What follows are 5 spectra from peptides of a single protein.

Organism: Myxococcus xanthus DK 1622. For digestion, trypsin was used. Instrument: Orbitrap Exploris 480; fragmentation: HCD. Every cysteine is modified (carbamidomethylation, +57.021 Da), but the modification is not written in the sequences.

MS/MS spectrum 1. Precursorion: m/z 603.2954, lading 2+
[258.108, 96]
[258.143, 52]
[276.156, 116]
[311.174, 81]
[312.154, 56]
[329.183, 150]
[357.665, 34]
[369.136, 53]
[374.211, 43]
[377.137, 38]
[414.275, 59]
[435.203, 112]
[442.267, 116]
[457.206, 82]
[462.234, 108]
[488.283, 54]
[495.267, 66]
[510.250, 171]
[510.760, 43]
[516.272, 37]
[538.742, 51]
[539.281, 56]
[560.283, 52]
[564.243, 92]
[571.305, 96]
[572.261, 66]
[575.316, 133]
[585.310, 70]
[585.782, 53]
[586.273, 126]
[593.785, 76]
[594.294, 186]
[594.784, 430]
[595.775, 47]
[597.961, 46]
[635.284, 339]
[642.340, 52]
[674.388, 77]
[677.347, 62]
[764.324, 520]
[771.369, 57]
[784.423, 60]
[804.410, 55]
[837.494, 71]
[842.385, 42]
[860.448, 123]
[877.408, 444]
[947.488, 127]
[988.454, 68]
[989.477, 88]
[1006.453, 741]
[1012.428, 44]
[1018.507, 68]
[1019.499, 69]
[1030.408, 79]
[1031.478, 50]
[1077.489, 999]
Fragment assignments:
435.203: y3+
564.243: y4+
635.284: y5+
764.324: y6+
877.408: y7+
1006.453: y8+
1077.489: y9+
329.183: b3+
442.267: b4+
571.305: b5+
642.340: b6+
1031.478: b9+
311.174: b3-H2O+
312.154: b3-NH3+
594.294: precursor-H2O++
594.784: precursor-NH3++
Putative peptide: KAELEAEMER (prob. 0.99)

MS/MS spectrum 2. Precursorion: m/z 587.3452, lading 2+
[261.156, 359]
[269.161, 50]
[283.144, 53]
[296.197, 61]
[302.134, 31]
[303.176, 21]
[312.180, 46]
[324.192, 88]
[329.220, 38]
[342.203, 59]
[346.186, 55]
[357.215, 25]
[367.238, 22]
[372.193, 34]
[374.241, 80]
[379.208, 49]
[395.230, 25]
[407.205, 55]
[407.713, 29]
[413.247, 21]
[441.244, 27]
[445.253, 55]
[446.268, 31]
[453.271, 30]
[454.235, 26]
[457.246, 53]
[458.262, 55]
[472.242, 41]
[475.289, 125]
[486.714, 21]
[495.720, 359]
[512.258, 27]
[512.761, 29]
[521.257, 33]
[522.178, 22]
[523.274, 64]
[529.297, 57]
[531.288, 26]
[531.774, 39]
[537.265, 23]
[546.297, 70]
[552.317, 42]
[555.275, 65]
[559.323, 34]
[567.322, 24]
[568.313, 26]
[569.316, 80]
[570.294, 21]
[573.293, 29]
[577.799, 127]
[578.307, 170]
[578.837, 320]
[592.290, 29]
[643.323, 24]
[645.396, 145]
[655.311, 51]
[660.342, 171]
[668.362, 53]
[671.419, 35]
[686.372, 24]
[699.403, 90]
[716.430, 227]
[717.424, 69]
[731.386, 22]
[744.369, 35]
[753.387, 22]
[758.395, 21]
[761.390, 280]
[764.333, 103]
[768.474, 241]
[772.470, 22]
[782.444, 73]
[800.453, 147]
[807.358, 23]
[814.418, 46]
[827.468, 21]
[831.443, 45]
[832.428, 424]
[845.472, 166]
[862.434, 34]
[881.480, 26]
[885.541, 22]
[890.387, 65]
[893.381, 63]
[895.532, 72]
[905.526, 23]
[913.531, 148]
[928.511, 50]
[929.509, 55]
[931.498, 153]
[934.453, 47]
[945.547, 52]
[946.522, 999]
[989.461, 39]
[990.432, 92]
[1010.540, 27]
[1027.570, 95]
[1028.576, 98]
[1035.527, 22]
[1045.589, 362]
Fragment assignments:
261.156: y2+
374.241: y3+
475.289: y4+
645.396: y6+
716.430: y7+
845.472: y8+
946.522: y9+
1045.589: y10+
329.220: b3+
458.262: b4+
529.297: b5+
699.403: b7+
800.453: b8+
913.531: b9+
1027.570: b10+
357.215: y3-NH3+
827.468: y8-H2O+
928.511: y9-H2O+
568.313: b6-H2O+
782.444: b8-H2O+
895.532: b9-H2O+
885.541: a9+
578.837: precursor-NH3++
302.134: internal-TEA
929.509: y9-H2O+ isotope
1028.576: b10+ isotope
Putative peptide: KVTEAGLTINK (prob. 0.99)
Another precursor seems to contribute: ALPEGDATMNR/2 at m/z 587.78, with y5+ 592.290, y7+ 764.333, y8+ 893.381, y9+ 990.432

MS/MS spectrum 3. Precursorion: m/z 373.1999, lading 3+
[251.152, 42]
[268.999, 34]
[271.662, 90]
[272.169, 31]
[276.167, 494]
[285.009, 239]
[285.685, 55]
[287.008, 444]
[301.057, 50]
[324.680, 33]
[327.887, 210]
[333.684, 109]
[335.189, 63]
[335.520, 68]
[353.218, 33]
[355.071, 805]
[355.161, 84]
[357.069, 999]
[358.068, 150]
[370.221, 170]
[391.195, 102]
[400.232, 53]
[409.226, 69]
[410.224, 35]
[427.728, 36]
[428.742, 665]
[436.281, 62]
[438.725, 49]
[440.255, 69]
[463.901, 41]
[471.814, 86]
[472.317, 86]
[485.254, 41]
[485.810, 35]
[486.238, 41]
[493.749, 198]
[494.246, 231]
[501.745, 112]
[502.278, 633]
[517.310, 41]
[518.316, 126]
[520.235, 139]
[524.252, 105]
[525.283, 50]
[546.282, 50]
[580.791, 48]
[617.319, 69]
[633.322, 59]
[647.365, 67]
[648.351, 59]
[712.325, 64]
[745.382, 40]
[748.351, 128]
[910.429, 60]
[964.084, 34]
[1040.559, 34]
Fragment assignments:
276.167: y2+
391.195: y3+
520.235: y4+
633.322: y5+
748.351: y6+
438.725: y7++
493.749: y8-H2O++
494.246: y8-NH3++
353.218: b3-NH3+
Putative peptide: LQKDIEDTR (prob. 0.99)

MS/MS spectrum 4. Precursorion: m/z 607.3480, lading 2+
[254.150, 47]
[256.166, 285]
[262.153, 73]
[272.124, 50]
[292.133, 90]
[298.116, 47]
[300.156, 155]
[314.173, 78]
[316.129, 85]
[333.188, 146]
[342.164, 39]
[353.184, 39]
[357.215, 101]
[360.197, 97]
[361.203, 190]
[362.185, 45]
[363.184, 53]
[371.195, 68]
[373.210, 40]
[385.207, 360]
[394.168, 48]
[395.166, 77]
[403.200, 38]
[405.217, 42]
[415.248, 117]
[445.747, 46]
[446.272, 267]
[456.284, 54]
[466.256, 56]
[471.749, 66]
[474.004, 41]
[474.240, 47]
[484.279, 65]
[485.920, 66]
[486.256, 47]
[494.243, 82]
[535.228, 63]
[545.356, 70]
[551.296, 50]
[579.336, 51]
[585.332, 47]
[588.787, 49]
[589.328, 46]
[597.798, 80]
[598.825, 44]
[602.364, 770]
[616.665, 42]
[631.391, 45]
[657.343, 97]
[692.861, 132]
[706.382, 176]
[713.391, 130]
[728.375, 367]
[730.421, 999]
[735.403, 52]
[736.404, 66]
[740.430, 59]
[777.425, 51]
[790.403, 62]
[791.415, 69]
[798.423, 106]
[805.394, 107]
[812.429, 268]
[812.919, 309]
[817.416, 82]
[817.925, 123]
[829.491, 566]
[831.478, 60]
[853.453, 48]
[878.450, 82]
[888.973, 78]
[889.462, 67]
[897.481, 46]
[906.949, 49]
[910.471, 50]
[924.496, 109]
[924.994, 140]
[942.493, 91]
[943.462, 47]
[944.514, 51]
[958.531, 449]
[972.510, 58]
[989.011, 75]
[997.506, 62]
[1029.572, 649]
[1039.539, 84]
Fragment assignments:
262.153: y2+
333.188: y3+
446.272: y4+
602.364: y6+
730.421: y7+
829.491: y8+
415.248: y8++
958.531: y9+
1029.572: y10+
256.166: b3+
385.207: b4+
484.279: b5+
585.332: y6-NH3+
713.391: y7-NH3+
357.215: a4+
456.284: a5+
300.156: internal-AEV
314.173: internal-LAE
Putative peptide: ALAEVQGVIASR (prob. 0.99)

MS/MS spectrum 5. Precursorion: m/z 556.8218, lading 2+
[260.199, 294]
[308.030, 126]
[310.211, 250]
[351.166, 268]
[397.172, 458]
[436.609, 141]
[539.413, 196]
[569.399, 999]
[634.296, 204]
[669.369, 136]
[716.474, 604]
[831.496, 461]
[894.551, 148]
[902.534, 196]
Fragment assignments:
260.199: y2+
569.399: y5+
716.474: y6+
831.496: y7+
902.534: y8+
397.172: b4+
310.211: internal-PLV
Putative peptide: [Gln->pyro-Glu]-QVADFPLVLK (prob. 0.99)

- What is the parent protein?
  Kinetoplast-associated protein (MXAN_2297, Q1DA05).

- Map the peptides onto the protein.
  KVTEAGLTINK (68-78), KAELEAEMER (132-141), LQKDIEDTR (142-150), QVADFPLVLK (232-241), ALAEVQGVIASR (325-336).

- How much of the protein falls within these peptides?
  Coverage 15% (52/342 residues).